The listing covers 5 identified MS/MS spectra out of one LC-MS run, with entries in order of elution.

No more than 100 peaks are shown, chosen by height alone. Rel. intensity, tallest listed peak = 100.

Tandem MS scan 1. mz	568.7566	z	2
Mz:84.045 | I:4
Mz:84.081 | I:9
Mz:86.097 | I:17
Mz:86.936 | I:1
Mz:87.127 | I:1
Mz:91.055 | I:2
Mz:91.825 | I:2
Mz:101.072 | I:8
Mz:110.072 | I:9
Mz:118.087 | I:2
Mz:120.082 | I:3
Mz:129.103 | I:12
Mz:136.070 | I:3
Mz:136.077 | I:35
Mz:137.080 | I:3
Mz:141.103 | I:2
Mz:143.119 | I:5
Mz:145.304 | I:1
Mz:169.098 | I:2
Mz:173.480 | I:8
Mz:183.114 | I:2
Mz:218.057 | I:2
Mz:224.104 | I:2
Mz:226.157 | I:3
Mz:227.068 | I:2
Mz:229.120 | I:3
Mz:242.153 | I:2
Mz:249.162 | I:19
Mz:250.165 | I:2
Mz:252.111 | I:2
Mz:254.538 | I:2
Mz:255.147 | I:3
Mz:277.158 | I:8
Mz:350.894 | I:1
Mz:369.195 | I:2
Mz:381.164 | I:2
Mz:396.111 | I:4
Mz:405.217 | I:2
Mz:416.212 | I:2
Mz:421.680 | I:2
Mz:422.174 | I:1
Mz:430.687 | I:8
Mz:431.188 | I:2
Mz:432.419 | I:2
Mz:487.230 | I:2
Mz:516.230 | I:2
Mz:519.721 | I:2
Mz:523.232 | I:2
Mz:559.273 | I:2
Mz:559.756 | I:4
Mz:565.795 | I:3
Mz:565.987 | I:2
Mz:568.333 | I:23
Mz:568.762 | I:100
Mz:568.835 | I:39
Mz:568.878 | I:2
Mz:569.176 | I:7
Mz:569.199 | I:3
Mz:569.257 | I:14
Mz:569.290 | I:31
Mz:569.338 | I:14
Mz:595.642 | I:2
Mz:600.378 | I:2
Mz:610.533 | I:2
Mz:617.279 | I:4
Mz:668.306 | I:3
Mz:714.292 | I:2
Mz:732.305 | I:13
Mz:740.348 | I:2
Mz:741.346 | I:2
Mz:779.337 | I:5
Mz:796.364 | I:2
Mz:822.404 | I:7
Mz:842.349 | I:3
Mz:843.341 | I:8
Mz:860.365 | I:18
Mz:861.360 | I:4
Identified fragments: 118.087 = y(1) +V, 255.147 = y(2) +H, 369.195 = y(3) +N, 516.230 = y(4) +M[Oxidation], 617.279 = y(5) +T, 732.305 = y(6) +D, 860.365 = y(7) +Q, 430.687 = y(7)^2+, 487.230 = y(8)^2+ +L, 277.158 = b(2) +YL, 405.217 = b(3) +Q, 668.306 = y(6)-CH4SO, 714.292 = y(6)-H2O, 796.364 = y(7)-CH4SO, 842.349 = y(7)-H2O, 843.341 = y(7)-NH3, 421.680 = y(7)-H2O^2+, 422.174 = y(7)-NH3^2+, 249.162 = a(2), 559.756 = prec-H2O^2+, 568.762 = prec^2+, 242.153 = internal LQ, 252.111 = internal NH, 84.045 = imm. Q-NH3, 86.097 = imm. L/I, 101.072 = imm. Q, 110.072 = imm. H, 136.077 = imm. Y, 137.080 = imm. Y isotope, 250.165 = a(2) isotope, 431.188 = y(7)^2+ isotope
Likeliest peptide: YLQDTM[Oxidation]NHV [99%]

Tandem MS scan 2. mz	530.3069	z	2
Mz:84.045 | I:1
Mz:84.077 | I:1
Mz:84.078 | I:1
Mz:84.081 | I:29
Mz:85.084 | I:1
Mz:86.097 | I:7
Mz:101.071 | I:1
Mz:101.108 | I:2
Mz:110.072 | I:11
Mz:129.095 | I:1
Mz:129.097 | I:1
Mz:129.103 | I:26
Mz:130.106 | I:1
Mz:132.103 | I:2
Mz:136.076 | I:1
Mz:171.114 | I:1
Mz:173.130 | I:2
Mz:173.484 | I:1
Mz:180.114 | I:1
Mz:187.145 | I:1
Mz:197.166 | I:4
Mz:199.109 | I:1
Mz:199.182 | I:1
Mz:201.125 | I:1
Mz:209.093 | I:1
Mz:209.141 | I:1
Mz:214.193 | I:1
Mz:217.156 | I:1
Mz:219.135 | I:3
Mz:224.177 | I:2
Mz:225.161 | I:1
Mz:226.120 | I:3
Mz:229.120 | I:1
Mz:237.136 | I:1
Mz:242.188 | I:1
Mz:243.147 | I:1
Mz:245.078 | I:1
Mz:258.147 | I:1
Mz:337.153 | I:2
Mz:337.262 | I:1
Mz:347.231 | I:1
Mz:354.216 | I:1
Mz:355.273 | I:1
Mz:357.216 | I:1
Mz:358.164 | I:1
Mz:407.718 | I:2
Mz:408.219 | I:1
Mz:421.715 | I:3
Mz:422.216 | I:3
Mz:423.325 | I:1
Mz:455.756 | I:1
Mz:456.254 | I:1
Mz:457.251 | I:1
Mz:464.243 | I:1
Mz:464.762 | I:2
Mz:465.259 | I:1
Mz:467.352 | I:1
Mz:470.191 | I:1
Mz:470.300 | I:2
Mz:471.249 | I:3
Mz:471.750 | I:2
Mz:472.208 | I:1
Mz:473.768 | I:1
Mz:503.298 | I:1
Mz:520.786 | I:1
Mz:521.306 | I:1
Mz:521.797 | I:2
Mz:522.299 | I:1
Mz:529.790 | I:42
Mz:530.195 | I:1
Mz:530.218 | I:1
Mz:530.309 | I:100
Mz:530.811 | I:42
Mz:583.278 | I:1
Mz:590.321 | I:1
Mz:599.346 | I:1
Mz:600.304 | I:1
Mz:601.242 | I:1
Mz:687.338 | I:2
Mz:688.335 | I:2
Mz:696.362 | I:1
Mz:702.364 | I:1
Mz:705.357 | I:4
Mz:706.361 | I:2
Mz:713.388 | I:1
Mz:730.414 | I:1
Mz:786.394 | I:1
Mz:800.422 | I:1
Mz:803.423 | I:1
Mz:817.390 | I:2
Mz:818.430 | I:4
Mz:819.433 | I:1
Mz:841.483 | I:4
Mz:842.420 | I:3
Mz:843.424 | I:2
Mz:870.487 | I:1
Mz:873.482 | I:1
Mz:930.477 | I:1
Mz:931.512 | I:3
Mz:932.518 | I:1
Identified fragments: 132.103 = y(1) +L, 219.135 = y(2) +S, 347.231 = y(3) +K, 590.321 = y(5) +EN, 818.430 = y(7) +LD, 931.512 = y(8) +L, 242.188 = b(2) +KL, 355.273 = b(3) +L, 470.300 = b(4) +D, 599.346 = b(5) +E, 713.388 = b(6) +N, 841.483 = b(7) +K, 464.762 = b(8)^2+ +S, 201.125 = y(2)-H2O, 687.338 = y(6)-H2O, 800.422 = y(7)-H2O, 457.251 = y(8)-H2O^2+, 224.177 = b(2)-H2O, 225.161 = b(2)-NH3, 337.262 = b(3)-H2O, 696.362 = b(6)-NH3, 455.756 = b(8)-H2O^2+, 101.108 = a(1), 214.193 = a(2), 521.306 = prec-H2O^2+, 521.797 = prec-NH3^2+, 530.309 = prec^2+, 358.164 = internal LDE, 471.249 = internal LLDE, 472.208 = internal LDEN, 84.045 = imm. E-H2O, 84.081 = imm. K-NH3, 86.097 = imm. L/I, 85.084 = imm. K-NH3 isotope, 456.254 = b(8)-H2O^2+ isotope, 465.259 = b(8)^2+ isotope, 522.299 = prec-NH3^2+ isotope, 530.811 = prec^2+ isotope, 688.335 = y(6)-H2O isotope, 819.433 = y(7) isotope, 932.518 = y(8) isotope
Likeliest peptide: KLLDENKSL [99%]
Likely co-fragmented peptide: KLDYGQHVV/2 at m/z 529.79, with 217.156 = y(2), 354.216 = y(3), 357.216 = b(3), 702.364 = y(6), 705.357 = b(6), 817.390 = y(7), 842.420 = b(7), 930.477 = y(8)

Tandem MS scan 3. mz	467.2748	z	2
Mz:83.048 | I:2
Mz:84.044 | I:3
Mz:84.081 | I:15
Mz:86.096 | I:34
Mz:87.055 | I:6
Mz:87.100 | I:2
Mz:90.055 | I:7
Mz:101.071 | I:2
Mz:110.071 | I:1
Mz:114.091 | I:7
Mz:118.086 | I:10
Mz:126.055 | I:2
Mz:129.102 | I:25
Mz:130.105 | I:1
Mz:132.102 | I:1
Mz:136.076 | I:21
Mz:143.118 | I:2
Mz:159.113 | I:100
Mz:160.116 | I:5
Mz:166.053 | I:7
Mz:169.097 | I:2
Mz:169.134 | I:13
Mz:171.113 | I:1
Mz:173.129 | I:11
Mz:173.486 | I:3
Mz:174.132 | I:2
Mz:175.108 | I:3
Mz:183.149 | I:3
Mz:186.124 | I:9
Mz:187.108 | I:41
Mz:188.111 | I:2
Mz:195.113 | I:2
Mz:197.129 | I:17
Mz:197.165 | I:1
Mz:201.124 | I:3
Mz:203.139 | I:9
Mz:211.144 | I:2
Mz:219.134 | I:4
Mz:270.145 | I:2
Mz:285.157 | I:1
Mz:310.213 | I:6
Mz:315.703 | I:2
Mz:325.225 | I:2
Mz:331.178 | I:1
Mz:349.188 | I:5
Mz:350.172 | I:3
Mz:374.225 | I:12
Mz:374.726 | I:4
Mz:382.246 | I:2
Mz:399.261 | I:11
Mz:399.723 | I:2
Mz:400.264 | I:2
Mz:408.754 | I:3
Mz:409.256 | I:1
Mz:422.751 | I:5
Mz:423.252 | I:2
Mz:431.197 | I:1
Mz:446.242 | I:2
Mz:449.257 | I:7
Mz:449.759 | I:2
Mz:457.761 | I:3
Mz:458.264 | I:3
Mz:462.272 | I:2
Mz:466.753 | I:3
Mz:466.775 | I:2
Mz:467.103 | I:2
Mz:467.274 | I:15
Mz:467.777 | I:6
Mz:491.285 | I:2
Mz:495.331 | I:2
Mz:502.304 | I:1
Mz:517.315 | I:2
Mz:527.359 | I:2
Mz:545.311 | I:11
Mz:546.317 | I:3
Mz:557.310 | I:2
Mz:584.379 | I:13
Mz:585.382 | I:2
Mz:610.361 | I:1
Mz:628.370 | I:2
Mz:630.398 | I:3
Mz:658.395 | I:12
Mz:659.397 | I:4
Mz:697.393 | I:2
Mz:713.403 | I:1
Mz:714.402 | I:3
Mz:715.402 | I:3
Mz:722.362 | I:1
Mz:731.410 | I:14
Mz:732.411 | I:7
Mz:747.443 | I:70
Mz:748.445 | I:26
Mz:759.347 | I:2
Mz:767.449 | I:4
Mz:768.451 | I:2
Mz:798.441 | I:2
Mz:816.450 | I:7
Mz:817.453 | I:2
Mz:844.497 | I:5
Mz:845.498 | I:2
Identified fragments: 90.055 = y(1) +A, 203.139 = y(2) +I, 399.261 = y(4) +PV, 527.359 = y(5) +K, 584.379 = y(6) +G, 747.443 = y(7) +Y, 374.225 = y(7)^2+, 187.108 = b(2) +SV, 350.172 = b(3) +Y, 731.410 = b(7), 844.497 = b(8) +I, 422.751 = b(8)^2+, 169.097 = b(2)-H2O, 713.403 = b(7)-H2O, 159.113 = a(2), 467.274 = prec^2+, 169.134 = internal PV-CO, 186.124 = internal GK, 197.129 = internal PV, 310.213 = internal PVI, 325.225 = internal KPV, 349.188 = internal YGK, 382.246 = internal GKPV, 446.242 = internal YGKP, 84.081 = imm. K-NH3, 86.096 = imm. L/I, 136.076 = imm. Y, 87.100 = imm. L/I isotope, 160.116 = a(2) isotope, 188.111 = b(2) isotope, 374.726 = y(7)^2+ isotope, 400.264 = y(4) isotope, 423.252 = b(8)^2+ isotope, 467.777 = prec^2+ isotope, 585.382 = y(6) isotope, 732.411 = b(7) isotope, 748.445 = y(7) isotope, 845.498 = b(8) isotope
Likeliest peptide: SVYGKPVIA [99%]

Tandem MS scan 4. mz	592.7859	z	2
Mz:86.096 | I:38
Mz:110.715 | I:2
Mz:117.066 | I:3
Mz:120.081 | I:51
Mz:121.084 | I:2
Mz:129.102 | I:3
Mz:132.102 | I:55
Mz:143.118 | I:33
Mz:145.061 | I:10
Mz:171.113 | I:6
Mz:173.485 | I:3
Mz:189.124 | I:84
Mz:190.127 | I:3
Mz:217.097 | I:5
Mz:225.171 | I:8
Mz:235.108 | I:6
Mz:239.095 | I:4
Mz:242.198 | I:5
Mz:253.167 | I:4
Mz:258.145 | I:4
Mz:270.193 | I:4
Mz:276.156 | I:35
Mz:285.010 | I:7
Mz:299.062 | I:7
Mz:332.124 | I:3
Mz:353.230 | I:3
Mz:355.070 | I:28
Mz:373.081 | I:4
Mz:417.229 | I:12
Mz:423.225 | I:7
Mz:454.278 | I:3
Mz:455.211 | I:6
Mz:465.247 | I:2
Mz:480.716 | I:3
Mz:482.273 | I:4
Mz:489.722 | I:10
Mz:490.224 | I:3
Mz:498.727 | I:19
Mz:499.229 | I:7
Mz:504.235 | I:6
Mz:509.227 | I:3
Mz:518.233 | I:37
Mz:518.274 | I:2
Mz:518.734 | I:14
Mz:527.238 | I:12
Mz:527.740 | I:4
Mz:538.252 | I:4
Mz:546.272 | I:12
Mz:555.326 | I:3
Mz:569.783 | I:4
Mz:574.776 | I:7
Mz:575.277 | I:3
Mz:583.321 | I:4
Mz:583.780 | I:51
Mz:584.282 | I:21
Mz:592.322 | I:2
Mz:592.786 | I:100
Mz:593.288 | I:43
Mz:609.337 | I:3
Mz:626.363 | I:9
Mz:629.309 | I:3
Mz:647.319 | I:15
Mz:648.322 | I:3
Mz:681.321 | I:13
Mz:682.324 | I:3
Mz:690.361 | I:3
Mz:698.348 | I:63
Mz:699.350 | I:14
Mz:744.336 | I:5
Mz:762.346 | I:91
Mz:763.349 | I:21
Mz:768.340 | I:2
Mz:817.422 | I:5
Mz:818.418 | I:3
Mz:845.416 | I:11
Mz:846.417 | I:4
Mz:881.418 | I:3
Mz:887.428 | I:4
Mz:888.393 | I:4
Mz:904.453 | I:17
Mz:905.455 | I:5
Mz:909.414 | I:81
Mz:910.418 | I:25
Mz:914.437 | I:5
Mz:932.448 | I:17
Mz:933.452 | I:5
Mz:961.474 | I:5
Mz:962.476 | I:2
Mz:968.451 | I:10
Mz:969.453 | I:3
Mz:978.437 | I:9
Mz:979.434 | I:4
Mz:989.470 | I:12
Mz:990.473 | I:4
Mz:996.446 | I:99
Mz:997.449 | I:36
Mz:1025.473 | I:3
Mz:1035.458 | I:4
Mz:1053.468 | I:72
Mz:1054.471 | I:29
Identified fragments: 132.102 = y(1) +L, 189.124 = y(2) +G, 276.156 = y(3) +S, 423.225 = y(4) +F, 538.252 = y(5) +D, 768.340 = y(7) +ET, 270.193 = b(2) +RL, 417.229 = b(3) +M[Oxidation], 546.272 = b(4) +E, 647.319 = b(5) +T, 762.346 = b(6) +D, 909.414 = b(7) +F, 455.211 = b(7)^2+, 996.446 = b(8) +S, 498.727 = b(8)^2+, 1053.468 = b(9) +G, 527.238 = b(9)^2+, 171.113 = y(2)-H2O, 258.145 = y(3)-H2O, 253.167 = b(2)-NH3, 353.230 = b(3)-CH4SO, 482.273 = b(4)-CH4SO, 583.321 = b(5)-CH4SO, 629.309 = b(5)-H2O, 698.348 = b(6)-CH4SO, 744.336 = b(6)-H2O, 845.416 = b(7)-CH4SO, 932.448 = b(8)-CH4SO, 978.437 = b(8)-H2O, 489.722 = b(8)-H2O^2+, 989.470 = b(9)-CH4SO, 1035.458 = b(9)-H2O, 518.233 = b(9)-H2O^2+, 242.198 = a(2), 518.274 = a(4), 881.418 = a(7), 968.451 = a(8), 1025.473 = a(9), 583.780 = prec-H2O^2+, 592.786 = prec^2+, 117.066 = internal SG-CO, 145.061 = internal SG, 217.097 = internal FS-H2O, 235.108 = internal FS, 86.096 = imm. L/I, 120.081 = imm. F, 121.084 = imm. F isotope, 190.127 = y(2) isotope, 490.224 = b(8)-H2O^2+ isotope, 499.229 = b(8)^2+ isotope, 518.734 = b(9)-H2O^2+ isotope, 527.740 = b(9)^2+ isotope, 584.282 = prec-H2O^2+ isotope, 593.288 = prec^2+ isotope, 648.322 = b(5) isotope, 699.350 = b(6)-CH4SO isotope, 763.349 = b(6) isotope, 846.417 = b(7)-CH4SO isotope, 910.418 = b(7) isotope, 933.452 = b(8)-CH4SO isotope, 969.453 = a(8) isotope, 979.434 = b(8)-H2O isotope, 990.473 = b(9)-CH4SO isotope, 997.449 = b(8) isotope, 1054.471 = b(9) isotope
Likeliest peptide: RLM[Oxidation]ETDFSGL [99%]

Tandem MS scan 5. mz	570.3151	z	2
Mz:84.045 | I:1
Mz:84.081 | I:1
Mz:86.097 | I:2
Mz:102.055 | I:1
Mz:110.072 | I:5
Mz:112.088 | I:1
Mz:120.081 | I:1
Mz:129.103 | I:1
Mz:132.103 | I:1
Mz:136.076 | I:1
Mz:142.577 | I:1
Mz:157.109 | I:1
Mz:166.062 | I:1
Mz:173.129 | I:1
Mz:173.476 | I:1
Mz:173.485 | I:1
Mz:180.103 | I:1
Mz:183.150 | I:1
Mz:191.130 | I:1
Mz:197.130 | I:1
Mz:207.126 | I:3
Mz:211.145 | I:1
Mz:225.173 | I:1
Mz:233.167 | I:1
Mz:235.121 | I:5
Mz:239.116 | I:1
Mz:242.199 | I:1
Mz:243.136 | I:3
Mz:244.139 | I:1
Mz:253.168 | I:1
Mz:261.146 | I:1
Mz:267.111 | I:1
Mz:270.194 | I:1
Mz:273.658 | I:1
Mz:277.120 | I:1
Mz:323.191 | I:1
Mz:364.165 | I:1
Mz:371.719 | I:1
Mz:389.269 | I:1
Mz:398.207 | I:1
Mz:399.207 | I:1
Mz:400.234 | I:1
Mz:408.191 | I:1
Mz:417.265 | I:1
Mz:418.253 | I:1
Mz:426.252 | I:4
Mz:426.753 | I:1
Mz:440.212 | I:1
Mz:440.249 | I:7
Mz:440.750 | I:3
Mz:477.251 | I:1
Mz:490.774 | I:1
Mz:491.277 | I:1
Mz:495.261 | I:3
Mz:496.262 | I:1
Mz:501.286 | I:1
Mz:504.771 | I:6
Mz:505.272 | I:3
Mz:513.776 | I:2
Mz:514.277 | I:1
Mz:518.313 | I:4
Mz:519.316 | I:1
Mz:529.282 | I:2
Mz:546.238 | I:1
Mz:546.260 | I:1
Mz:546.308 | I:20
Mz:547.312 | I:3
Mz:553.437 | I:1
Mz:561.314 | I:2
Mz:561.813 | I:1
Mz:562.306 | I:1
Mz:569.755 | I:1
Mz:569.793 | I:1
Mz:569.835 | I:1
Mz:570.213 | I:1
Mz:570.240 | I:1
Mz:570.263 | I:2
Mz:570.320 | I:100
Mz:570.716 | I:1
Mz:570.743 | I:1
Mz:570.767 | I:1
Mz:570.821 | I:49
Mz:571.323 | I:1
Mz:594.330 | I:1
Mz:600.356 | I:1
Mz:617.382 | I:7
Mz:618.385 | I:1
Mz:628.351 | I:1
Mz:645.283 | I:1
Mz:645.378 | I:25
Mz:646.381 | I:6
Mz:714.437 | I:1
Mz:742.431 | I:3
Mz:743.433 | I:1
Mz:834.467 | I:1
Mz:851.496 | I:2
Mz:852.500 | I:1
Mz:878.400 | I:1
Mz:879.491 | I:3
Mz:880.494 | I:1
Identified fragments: 132.103 = y(1) +L, 261.146 = y(2) +E, 398.207 = y(3) +H, 495.261 = y(4) +P, 594.330 = y(5) +V, 270.194 = b(2) +RL, 417.265 = b(3) +F, 546.308 = b(4) +E, 273.658 = b(4)^2+, 645.378 = b(5) +V, 323.191 = b(5)^2+, 742.431 = b(6) +P, 371.719 = b(6)^2+, 879.491 = b(7) +H, 440.249 = b(7)^2+, 504.771 = b(8)^2+ +E, 243.136 = y(2)-H2O, 477.251 = y(4)-H2O, 253.168 = b(2)-NH3, 400.234 = b(3)-NH3, 529.282 = b(4)-NH3, 628.351 = b(5)-NH3, 242.199 = a(2), 389.269 = a(3), 518.313 = a(4), 617.382 = a(5), 714.437 = a(6), 851.496 = a(7), 561.314 = prec-H2O^2+, 570.320 = prec^2+, 197.130 = internal VP, 207.126 = internal PH-CO, 235.121 = internal PH, 239.116 = internal HE-CO, 267.111 = internal HE, 277.120 = internal FE, 364.165 = internal PHE, 84.045 = imm. E-H2O, 86.097 = imm. L/I, 102.055 = imm. E, 110.072 = imm. H, 112.088 = imm. R-NH3, 120.081 = imm. F, 244.139 = y(2)-H2O isotope, 399.207 = y(3) isotope, 440.750 = b(7)^2+ isotope, 496.262 = y(4) isotope, 505.272 = b(8)^2+ isotope, 519.316 = a(4) isotope, 547.312 = b(4) isotope, 561.813 = prec-H2O^2+ isotope, 618.385 = a(5) isotope, 646.381 = b(5) isotope, 743.433 = b(6) isotope, 852.500 = a(7) isotope, 880.494 = b(7) isotope
Likeliest peptide: RLFEVPHEL [99%]

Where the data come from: The sample was taken from Homo sapiens. Sample details: run type: fraction series; strain: SK-N-MC expressing HLA-A*02:01; material: cells; health: Ewing sarcoma; treatment: interferon gamma; dose: 100 IU/mL; time: 24 h; extract: HLA class I peptides (bb7.2 immunoprecipitation); fraction: 4. Protease digestion: not performed. Fragmentation was carried out by HCD, with Orbitrap Fusion as the instrument.